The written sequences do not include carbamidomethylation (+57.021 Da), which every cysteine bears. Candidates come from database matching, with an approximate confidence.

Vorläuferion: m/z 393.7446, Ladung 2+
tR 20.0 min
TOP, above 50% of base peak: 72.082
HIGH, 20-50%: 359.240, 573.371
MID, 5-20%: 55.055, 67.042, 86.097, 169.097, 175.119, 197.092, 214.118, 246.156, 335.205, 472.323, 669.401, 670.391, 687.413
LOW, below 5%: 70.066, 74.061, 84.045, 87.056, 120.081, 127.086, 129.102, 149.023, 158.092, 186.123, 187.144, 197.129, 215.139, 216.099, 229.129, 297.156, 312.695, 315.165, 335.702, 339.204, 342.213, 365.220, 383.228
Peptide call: VNTLIAR (almost certain)
Formula: C34H63N11O10; Mass error: -1.6 ppm; Share of listed intensity explained: 86%; Bonds covered: 6 of 6; Protein: Pyruvate dehydrogenase E1 component subunit beta (CCNA_01800, A0A0H3C950); Taxon: Caulobacter vibrioides; Neutral mass: 785.475 Da; Order taken from the database: none
Matched peaks: immonium V at 72.082 | immonium T at 74.061 | immonium L/I at 86.097 | immonium N at 87.056 | y1-NH3 at 158.092 | y1 at 175.119 | a2 at 186.123 | int(TL-CO) at 187.144 | b2-NH3 at 197.092 | int(TL-H2O) at 197.129 | b2 at 214.118 | int(TL) at 215.139 | int(NT) at 216.099 | y2-NH3 at 229.129 | y2 at 246.156 | b3-H2O at 297.156 | b3 at 315.165 | y6-H2O^2 at 335.205 | y3-NH3 at 342.213 | y3 at 359.240 | y4 at 472.323 | y5 at 573.371 | y6-H2O at 669.401 | y6-NH3 at 670.391 | y6 at 687.413

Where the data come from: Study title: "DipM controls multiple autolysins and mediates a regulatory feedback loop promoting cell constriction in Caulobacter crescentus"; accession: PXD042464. Taxonomy: Caulobacter vibrioides. Sample details: strain: NA1000 derivative; material: cells; extract: anti-FLAG co-immunoprecipitation after formaldehyde crosslinking. Protease used: trypsin. Which instrument and fragmentation? Q Exactive Plus and HCD.